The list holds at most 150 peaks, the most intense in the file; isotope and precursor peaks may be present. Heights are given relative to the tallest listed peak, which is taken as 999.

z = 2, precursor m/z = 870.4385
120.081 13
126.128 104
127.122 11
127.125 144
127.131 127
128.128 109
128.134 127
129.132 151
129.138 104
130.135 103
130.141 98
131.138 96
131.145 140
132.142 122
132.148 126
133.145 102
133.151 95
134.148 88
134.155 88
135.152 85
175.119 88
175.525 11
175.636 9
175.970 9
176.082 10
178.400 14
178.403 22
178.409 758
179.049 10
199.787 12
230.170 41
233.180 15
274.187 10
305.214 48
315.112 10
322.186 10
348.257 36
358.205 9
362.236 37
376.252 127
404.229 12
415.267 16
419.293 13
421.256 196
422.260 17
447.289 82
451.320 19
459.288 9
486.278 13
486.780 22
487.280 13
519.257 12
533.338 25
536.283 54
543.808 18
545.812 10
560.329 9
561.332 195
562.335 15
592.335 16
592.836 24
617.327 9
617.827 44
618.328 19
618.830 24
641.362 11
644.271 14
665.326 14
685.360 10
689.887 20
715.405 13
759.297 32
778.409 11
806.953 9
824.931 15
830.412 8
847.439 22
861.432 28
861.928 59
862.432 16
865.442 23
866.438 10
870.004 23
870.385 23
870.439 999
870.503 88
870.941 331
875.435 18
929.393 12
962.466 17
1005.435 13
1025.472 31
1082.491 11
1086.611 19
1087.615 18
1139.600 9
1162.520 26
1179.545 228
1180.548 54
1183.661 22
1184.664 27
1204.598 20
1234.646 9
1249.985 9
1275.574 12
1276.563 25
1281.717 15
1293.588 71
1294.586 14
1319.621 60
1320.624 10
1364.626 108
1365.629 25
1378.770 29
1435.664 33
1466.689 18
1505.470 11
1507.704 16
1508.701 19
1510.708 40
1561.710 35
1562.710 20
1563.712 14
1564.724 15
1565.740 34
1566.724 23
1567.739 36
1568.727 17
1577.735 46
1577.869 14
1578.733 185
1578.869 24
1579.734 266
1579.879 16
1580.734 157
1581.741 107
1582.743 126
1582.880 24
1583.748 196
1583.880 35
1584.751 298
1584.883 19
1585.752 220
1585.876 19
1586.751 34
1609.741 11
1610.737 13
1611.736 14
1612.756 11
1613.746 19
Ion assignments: 120.081: imm F, 126.128: reporter ion, 127.122: reporter ion, 127.125: reporter ion, 127.131: reporter ion, 128.128: reporter ion, 128.134: reporter ion, 129.132: reporter ion, 129.138: reporter ion, 130.135: reporter ion, 130.141: reporter ion, 131.138: reporter ion, 131.145: reporter ion, 132.142: reporter ion, 132.148: reporter ion, 133.145: reporter ion, 133.151: reporter ion, 134.148: reporter ion, 134.155: reporter ion, 135.152: reporter ion, 175.119: y1, 274.187: y2, 305.214: whole tag, 315.112: internal-PGC[Carbamidomethyl], 348.257: a1, 376.252: b1, 404.229: y3-17, 419.293: a2, 421.256: y3, 422.260: y3 M+1, 447.289: b2, 519.257: y4-17, 533.338: a3, 536.283: y4, 561.332: b3, 562.335: b3 M+1, 641.362: b4-17, 644.271: internal-PGC[Carbamidomethyl]SLE, 665.326: y5, 715.405: b5, 778.409: y6, 847.439: a6, 861.432: precursor-18^2+, 861.928: precursor-17^2+, 862.432: precursor-17^2+ M+1, 865.442: y7, 866.438: y7 M+1, 870.439: precursor^2+, 870.941: precursor^2+ M+1, 875.435: b6, 962.466: b7, 1025.472: y8, 1082.491: y9, 1162.520: y10-17, 1179.545: y10, 1180.548: y10 M+1, 1204.598: b9, 1275.574: y11-18, 1276.563: y11-17, 1293.588: y11, 1294.586: y11 M+1, 1319.621: b10, 1320.624: b10 M+1, 1364.626: y12, 1365.629: y12 M+1, 1466.689: b11
Candidate: [TMTpro]-AANPGC[Carbamidomethyl]SLEDFVR - very strong, 99%
Precursor error: -0.5 ppm
Bond coverage: 12 of 12
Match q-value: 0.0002
Protein: Rab3 GTPase-activating protein catalytic subunit (RAB3GAP1, Q15042)

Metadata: The origin of the sample is Homo sapiens. Proteins were cut into peptides with trypsin. Mass spectrometer Orbitrap Fusion Lumos, fragmentation HCD.